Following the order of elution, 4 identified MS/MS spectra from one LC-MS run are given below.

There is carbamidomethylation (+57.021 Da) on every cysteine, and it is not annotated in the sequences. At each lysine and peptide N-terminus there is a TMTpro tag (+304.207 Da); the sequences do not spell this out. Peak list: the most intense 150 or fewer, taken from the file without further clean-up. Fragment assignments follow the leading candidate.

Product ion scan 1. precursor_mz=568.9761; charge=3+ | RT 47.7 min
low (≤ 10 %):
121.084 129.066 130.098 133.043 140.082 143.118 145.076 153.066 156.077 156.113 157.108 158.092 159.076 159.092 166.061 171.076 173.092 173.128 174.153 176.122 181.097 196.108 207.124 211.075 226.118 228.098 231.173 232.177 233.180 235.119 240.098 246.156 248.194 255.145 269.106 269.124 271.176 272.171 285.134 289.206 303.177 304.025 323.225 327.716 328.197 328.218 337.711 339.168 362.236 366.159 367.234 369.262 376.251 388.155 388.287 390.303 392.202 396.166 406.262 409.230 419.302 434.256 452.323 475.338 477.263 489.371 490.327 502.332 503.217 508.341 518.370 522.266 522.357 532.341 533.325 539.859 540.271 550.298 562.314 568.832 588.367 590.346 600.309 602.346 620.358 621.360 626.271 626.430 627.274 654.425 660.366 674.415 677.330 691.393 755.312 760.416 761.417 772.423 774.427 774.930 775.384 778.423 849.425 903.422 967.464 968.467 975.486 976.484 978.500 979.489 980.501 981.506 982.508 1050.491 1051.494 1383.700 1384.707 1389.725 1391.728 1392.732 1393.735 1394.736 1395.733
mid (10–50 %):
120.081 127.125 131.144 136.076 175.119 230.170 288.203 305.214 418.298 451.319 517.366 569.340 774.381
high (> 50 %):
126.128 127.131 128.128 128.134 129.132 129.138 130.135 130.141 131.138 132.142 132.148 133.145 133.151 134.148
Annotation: 175.119 y1, 272.171 y2, 409.230 y3, 540.271 y4, 677.330 y5, 339.168 y5^2, 774.381 y6, 903.422 y7, 1050.491 y8, 418.298 b1, 517.366 b2, 654.425 b3, 327.716 b3^2, 157.108 y1-H2O, 158.092 y1-NH3, 255.145 y2-NH3, 392.202 y3-NH3, 390.303 a1, 489.371 a2, 626.430 a3, 366.159 PHM internal, 503.217 PHMH internal, 120.081 immonium F, 305.214 intact tag, 126.128 reporter, 127.125 reporter, 127.131 reporter, 128.128 reporter, 128.134 reporter, 129.132 reporter, 129.138 reporter, 130.135 reporter, 130.141 reporter, 131.138 reporter, 131.144 reporter, 132.142 reporter, 132.148 reporter, 133.145 reporter, 133.151 reporter, 134.148 reporter, 121.084 immonium F+i, 176.122 y1+i, 328.218 b3^2+i, 419.302 b1+i, 518.370 b2+i, 775.384 y6+i, 1051.494 y8+i
Peptide: LVHFEPHMHPR picked at isotope +1
Confidence: 0.99

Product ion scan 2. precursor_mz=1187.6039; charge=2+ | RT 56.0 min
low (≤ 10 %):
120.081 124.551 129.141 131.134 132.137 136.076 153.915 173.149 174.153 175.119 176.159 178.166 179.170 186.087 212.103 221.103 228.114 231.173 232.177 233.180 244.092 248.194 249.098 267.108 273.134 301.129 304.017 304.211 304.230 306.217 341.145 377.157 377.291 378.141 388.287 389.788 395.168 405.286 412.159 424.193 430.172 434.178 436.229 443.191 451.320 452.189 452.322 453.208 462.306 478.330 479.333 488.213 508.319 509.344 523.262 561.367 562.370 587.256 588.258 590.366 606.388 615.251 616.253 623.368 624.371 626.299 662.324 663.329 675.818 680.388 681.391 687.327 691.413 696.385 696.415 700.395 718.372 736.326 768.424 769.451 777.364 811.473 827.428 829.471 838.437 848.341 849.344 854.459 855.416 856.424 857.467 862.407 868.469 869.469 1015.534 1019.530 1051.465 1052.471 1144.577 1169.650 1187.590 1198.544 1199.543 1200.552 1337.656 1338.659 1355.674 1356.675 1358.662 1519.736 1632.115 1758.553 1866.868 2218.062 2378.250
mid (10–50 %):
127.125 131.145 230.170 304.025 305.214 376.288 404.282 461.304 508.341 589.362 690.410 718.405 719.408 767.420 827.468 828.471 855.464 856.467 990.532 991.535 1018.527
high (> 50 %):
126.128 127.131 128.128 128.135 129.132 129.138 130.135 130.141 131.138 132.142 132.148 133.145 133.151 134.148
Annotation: 451.320 y1, 508.341 y2, 623.368 y3, 680.388 y4, 767.420 y5, 868.469 y6, 1015.534 y7, 1144.577 y8, 1355.674 y10, 404.282 b1, 461.304 b2, 589.362 b3, 718.405 b4, 855.464 b5, 1018.527 b6, 1358.662 b9, 1337.656 y10-H2O, 700.395 b4-H2O, 838.437 b5-NH3, 376.288 a1, 561.367 a3, 690.410 a4, 827.468 a5, 990.532 a6, 186.087 GQ internal, 212.103 PN internal, 244.092 NE internal, 249.098 EH-H2O internal, 267.108 EH internal, 273.134 HY-CO internal, 301.129 HY internal, 341.145 PNE internal, 377.157 QEH-H2O internal, 395.168 QEH internal, 412.159 EHY-H2O internal, 430.172 EHY internal, 452.189 GQEH internal, 488.213 PNEF internal, 120.081 immonium F, 136.076 immonium Y, 305.214 intact tag, 126.128 reporter, 127.125 reporter, 127.131 reporter, 128.128 reporter, 128.135 reporter, 129.132 reporter, 129.138 reporter, 129.141 reporter, 130.135 reporter, 130.141 reporter, 131.134 reporter, 131.138 reporter, 131.145 reporter, 132.137 reporter, 132.142 reporter, 132.148 reporter, 133.145 reporter, 133.151 reporter, 134.148 reporter, 306.217 intact tag+i, 377.291 a1+i, 405.286 b1+i, 452.322 y1+i, 462.306 b2+i, 509.344 y2+i, 562.370 a3+i, 590.366 b3+i, 624.371 y3+i, 681.391 y4+i, 691.413 a4+i, 719.408 b4+i, 768.424 y5+i, 828.471 a5+i, 829.471 a5+2i, 856.467 b5+i, 857.467 b5+2i, 869.469 y6+i, 991.535 a6+i, 1019.530 b6+i, 1338.659 y10-H2O+i, 1356.675 y10+i
Peptide: VGQEHYPNEFTSGDGK picked at isotope +1
Confidence: 0.99

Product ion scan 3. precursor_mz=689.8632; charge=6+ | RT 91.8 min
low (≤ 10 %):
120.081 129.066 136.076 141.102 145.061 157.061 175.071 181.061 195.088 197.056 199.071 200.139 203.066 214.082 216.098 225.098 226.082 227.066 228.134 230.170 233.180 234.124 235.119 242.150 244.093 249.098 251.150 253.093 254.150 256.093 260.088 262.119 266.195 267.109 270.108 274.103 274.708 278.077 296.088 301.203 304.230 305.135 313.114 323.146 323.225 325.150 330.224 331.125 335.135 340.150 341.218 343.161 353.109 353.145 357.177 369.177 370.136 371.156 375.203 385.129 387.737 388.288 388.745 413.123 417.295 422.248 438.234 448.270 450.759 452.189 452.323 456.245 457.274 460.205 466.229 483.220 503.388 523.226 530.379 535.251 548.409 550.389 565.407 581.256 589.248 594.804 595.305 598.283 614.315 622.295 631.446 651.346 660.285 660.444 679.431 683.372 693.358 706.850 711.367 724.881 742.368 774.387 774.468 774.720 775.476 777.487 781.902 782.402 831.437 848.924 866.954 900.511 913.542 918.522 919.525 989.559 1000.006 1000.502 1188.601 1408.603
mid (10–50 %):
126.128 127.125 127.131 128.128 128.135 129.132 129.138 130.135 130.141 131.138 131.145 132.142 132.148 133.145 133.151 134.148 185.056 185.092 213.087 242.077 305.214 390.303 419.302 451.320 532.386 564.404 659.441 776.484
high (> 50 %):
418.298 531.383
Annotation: 451.320 y1, 564.404 y2, 679.431 y3, 776.484 y4, 388.745 y4^2, 913.542 y5, 457.274 y5^2, 1188.601 y7, 594.804 y7^2, 651.346 y8^2, 724.881 y9^2, 781.902 y10^2, 831.437 y11^2, 866.954 y12^2, 1000.006 y14^2, 774.387 y17^3, 418.298 b1, 531.383 b2, 659.441 b3, 774.468 b4, 918.522 b6, 989.559 b7, 448.270 y5-H2O^2, 900.511 b6-H2O, 390.303 a1, 503.388 a2, 631.446 a3, 129.066 GA internal, 145.061 SG internal, 175.071 DS-CO internal, 185.056 DS-H2O internal, 185.092 PD-CO internal, 195.088 HG internal, 200.139 LN-CO internal, 203.066 DS internal, 213.087 PD internal, 216.098 SGA internal, 225.098 DH-CO internal, 228.134 LN internal, 234.124 NF-CO internal, 235.119 HP internal, 242.077 DSG-H2O internal, 242.150 LQ internal, 244.093 QD internal, 249.098 HE-H2O internal, 251.150 IH internal, 253.093 DH internal, 256.093 DGT-H2O internal, 260.088 DSG internal, 262.119 NF internal, 267.109 HE internal, 270.108 PDG internal, 274.103 DGT internal, 313.114 QDS-H2O internal, 323.146 HGQ internal, 331.125 QDS internal, 341.218 LNI internal, 357.177 LQD internal, 371.156 PDGT internal, 375.203 NFI internal, 413.123 CDH internal, 452.189 GQHE internal, 460.205 HGQH internal, 598.283 PDGTLN internal, 120.081 immonium F, 305.214 intact tag, 126.128 reporter, 127.125 reporter, 127.131 reporter, 128.128 reporter, 128.135 reporter, 129.132 reporter, 129.138 reporter, 130.135 reporter, 130.141 reporter, 131.138 reporter, 131.145 reporter, 132.142 reporter, 132.148 reporter, 133.145 reporter, 133.151 reporter, 134.148 reporter, 419.302 b1+i, 452.323 y1+i, 532.386 b2+i, 565.407 y2+i, 595.305 y7^2+i, 660.444 b3+i, 774.720 y17^3+i, 775.476 b4+i, 777.487 y4+i, 782.402 y10^2+i, 919.525 b6+i, 1000.502 y14^2+i
Peptide: LLQDSGAPDGTLNIIHGQHEAVNFICDHPDIK picked at isotope +1
Confidence: 0.98

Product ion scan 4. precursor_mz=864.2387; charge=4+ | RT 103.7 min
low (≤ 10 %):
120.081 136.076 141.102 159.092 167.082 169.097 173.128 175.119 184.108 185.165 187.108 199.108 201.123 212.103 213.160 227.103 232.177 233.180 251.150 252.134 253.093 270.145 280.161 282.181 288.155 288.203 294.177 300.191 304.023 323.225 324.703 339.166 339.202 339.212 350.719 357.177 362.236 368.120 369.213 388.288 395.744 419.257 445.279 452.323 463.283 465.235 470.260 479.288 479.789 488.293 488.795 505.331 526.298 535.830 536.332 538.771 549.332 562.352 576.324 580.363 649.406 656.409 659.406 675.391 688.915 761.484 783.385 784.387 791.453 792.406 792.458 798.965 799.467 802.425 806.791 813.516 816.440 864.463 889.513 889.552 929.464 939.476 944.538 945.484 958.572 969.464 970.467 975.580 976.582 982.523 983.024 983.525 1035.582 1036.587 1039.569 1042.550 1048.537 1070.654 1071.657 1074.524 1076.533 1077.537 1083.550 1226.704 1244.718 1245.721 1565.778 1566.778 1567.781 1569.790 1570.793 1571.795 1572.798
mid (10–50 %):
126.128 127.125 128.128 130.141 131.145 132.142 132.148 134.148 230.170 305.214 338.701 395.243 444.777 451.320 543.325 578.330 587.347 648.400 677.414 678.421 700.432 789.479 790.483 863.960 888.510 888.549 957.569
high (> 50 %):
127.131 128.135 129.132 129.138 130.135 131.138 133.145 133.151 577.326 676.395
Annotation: 451.320 y1, 580.363 y2, 677.414 y3, 339.212 y3^2, 791.453 y4, 888.510 y5, 1035.582 y6, 798.965 y8^2, 982.523 y11^2, 362.236 b1, 463.283 b2, 577.326 b3, 676.395 b4, 789.479 b5, 888.549 b6, 975.580 b7, 562.352 y2-H2O, 659.406 y3-H2O, 957.569 b7-H2O, 1070.654 b8-H2O, 1244.718 b10-H2O, 549.332 a3, 648.400 a4, 761.484 a5, 169.097 VS-H2O internal, 173.128 SL-CO internal, 184.108 PN-CO internal, 185.165 VI-CO internal, 187.108 VS internal, 199.108 PE-CO internal, 201.123 SL internal, 212.103 PN internal, 213.160 VI internal, 227.103 PE internal, 251.150 LH internal, 253.093 HD internal, 270.145 SLS-H2O internal, 282.181 IVS-H2O internal, 288.155 SLS internal, 300.191 IVS internal, 368.120 HDD internal, 792.406 DDKE internal, 120.081 immonium F, 305.214 intact tag, 126.128 reporter, 127.125 reporter, 127.131 reporter, 128.128 reporter, 128.135 reporter, 129.132 reporter, 129.138 reporter, 130.135 reporter, 130.141 reporter, 131.138 reporter, 131.145 reporter, 132.142 reporter, 132.148 reporter, 133.145 reporter, 133.151 reporter, 134.148 reporter, 452.323 y1+i, 578.330 b3+i, 649.406 a4+i, 678.421 y3+i, 790.483 b5+i, 792.458 y4+i, 799.467 y8^2+i, 889.513 y5+i, 889.552 b6+i, 958.572 b7-H2O+i, 976.582 b7+i, 983.024 y11^2+i, 983.525 y11^2+2i, 1036.587 y6+i, 1071.657 b8-H2O+i, 1245.721 b10-H2O+i
Peptide: GTNVIVSLSSILHDDKEFPNPEK picked at isotope +2
Confidence: 0.99

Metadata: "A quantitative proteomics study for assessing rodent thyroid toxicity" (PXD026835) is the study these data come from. The sample was taken from Rattus norvegicus. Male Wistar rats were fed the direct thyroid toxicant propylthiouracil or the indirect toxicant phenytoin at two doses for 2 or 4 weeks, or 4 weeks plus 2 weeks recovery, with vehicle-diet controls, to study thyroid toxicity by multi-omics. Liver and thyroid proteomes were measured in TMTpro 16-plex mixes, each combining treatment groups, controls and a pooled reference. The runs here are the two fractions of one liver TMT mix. The sample: strain: Wistar (RjHan:WI), male; material: liver; fraction: 2. For digestion, trypsin was used. The spectra come from Q Exactive HF, and fragmentation was by HCD.